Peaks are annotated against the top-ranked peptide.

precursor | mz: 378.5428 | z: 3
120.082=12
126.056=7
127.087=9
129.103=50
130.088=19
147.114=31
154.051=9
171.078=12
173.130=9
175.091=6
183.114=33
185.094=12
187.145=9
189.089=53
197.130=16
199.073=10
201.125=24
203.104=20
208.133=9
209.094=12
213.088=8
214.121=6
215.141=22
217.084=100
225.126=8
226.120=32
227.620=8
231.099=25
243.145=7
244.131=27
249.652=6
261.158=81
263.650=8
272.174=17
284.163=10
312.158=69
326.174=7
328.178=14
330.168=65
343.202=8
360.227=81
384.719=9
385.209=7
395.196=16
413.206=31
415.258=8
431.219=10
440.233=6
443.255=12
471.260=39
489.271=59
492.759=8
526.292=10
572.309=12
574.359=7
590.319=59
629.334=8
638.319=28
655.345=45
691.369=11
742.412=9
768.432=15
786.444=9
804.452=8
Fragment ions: 129.103 y1-H2O, 130.088 y1-NH3, 147.114 y1, 173.130 a2, 183.114 b2-H2O, 185.094 int. TT-H2O, 187.145 int. LT-CO, 189.089 int. SE-CO, 197.130 int. LT-H2O, 199.073 int. SE-H2O, 201.125 b2, 203.104 int. TT, 213.088 int. TE-H2O, 214.121 int. VN, 215.141 int. LT, 217.084 int. SE, 231.099 int. TE, 243.145 y2-H2O, 244.131 y2-NH3, 261.158 y2, 312.158 b3-H2O, 330.168 b3, 343.202 y3-NH3, 360.227 y3, 415.258 a4, 431.219 int. SELT, 443.255 b4, 471.260 y4-H2O, 489.271 y4, 526.292 b5-H2O, 572.309 y5-H2O, 590.319 y5, 691.369 y6, 786.444 y7-H2O, 804.452 y7
Match: ISELTTEVNK (confidence 99%)
Elemental formula: C48H84N12O19
Monoisotopic mass: 1132.5976 Da
Error: +7.9 ppm
Share of listed intensity explained: 73%
Source protein: Intraflagellar transport protein 74 homolog (IFT74, Q96LB3)
Organism: Homo sapiens
Residues whose order the peaks leave open: I1-S2

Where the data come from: Species: Homo sapiens. The peptides result from digestion with trypsin. The peptide ions were fragmented by HCD.